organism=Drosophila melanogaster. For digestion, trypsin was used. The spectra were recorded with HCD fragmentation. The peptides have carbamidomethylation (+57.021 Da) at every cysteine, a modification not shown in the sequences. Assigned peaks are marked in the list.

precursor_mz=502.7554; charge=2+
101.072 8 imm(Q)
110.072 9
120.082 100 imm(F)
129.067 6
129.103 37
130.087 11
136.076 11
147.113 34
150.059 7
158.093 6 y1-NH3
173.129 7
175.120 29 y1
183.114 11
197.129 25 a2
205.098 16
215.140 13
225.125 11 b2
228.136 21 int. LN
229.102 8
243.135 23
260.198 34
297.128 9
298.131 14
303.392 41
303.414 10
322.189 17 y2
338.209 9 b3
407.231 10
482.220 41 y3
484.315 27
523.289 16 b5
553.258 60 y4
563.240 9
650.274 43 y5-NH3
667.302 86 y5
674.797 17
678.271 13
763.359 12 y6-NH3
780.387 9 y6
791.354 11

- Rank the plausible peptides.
    [-17.0265]-QLLNACFR (very high, 99%)

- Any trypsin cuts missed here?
  None.

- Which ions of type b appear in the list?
  b2, b3 and b5.